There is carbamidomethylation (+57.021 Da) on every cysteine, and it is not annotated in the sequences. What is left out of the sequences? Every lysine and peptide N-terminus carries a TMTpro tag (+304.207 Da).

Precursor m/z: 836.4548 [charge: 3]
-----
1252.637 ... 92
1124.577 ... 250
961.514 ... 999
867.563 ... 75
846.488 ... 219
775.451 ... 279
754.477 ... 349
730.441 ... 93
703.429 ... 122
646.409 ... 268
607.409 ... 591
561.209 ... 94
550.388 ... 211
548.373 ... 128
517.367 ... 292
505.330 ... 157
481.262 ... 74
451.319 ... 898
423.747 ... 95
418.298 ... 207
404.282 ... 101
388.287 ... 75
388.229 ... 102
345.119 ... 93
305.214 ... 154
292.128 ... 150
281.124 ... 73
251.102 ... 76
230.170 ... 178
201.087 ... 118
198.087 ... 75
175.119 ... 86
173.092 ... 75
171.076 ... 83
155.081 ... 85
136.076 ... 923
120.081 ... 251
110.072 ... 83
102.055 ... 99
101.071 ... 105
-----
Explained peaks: y1 +K at 451.319 | y2 +V at 550.388 | y3 +G at 607.409 | y4 +F at 754.477 | y5 +L at 867.563 | b1 +L at 418.298 | b2 +V at 517.367 | b3 +E at 646.409 | b4 +E at 775.451 | b5 +A at 846.488 | b6 +D at 961.514 | b7 +Y at 1124.577 | b8 +Q at 1252.637 | int. TA-H2O at 155.081 | int. TA at 173.092 | int. EA at 201.087 | int. YQ at 292.128 | imm. Q at 101.071 | imm. E at 102.055 | imm. F at 120.081 | imm. Y at 136.076 | cleaved tag at 305.214
Candidate sequences:
1. LVEEADYQSTAELFGVK	very high
Modified residues: only the fixed ones; Molecular formula: C101[13C]14H181N21[15N]4O36; Calculated monoisotopic mass: 2506.3452 Da; Mass error: -1.1 ppm; Bonds covered: 13 of 16; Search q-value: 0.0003; Precursor neutral mass: 2506.343 Da

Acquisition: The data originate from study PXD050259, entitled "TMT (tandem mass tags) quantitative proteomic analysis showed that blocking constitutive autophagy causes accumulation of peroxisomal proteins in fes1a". The sample was taken from Arabidopsis thaliana. The sample: material: seedlings; medium: MS solid medium. Proteolysis: trypsin. Spectra were recorded on Q Exactive HF using HCD fragmentation.